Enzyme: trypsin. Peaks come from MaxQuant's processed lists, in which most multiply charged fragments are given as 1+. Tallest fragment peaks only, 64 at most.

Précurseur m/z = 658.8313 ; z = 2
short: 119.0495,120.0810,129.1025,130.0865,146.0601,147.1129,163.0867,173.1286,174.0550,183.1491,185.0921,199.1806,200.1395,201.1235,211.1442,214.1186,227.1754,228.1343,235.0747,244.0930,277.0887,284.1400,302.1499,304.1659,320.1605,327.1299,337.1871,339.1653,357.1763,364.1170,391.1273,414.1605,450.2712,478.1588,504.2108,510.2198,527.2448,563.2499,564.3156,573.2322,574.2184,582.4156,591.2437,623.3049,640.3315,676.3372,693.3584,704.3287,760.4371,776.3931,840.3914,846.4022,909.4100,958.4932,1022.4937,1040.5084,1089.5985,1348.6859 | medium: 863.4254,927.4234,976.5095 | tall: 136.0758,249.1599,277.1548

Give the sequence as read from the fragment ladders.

Charge 2+ and m/z 658.8313 put the neutral mass of the precursor at 1315.648 Da.

The y-ion series, read from the C-terminus, with a start of 19.018 (water plus a proton):
y1 147.1129: +128.0951 = K
y2 337.1871: +190.0742 = W(+3.99)
y3 450.2712: +113.0841 = L/I
y4 564.3156: +114.0444 = N
y5 693.3584: +129.0428 = E
y6 840.3914: +147.0330 = M(+15.99)
y7 927.4234: +87.0320 = S
y8 1040.5084: +113.0850 = L/I
The last y ion falls 276.15 short of MH+, which corresponds to a mass that would fit L/I + Y

Putting the steps together: {276.15}LSM[Oxidation]ENLW[Trp->Kynurenin]K. This is not a full sequence. Read L as L or I.

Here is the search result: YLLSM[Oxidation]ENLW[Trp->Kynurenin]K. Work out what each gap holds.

276.15 Da is YL, whose residues add up to 276.147.
The whole peptide comes to 1315.648 Da, against 1315.648 measured.

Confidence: probable, 90%
Marked peaks: 136.0758 imm(Y), 249.1599 a(2), 277.1548 b(2), 863.4254 y(7)-CH4SO, 976.5095 y(8)-CH4SO, 927.4234 y(7), 1040.5084 y(8), 337.1871 y(2), 199.1806 LL-CO internal, 147.1129 y(1), 320.1605 y(2)-NH3, 129.1025 y(1)-H2O, 130.0865 y(1)-NH3, 564.3156 y(4), 693.3584 y(5), 776.3931 y(6)-CH4SO, 235.0747 SM[Oxidation] internal, 450.2712 y(3), 478.1588 SM[Oxidation]EN internal, 201.1235 LS internal, 840.3914 y(6), 1022.4937 y(8)-H2O, 227.1754 LL internal, 391.1273 M[Oxidation]EN internal, 173.1286 LS-CO internal, 228.1343 NL internal, 909.4100 y(7)-H2O, 364.1170 SM[Oxidation]E internal, 244.0930 EN internal, 1089.5985 y(9)-CH4SO, 504.2108 M[Oxidation]ENL internal, 339.1653 ENL-H2O internal, 200.1395 NL-CO internal, 357.1763 ENL internal, 304.1659 LW[Trp->Kynurenin] internal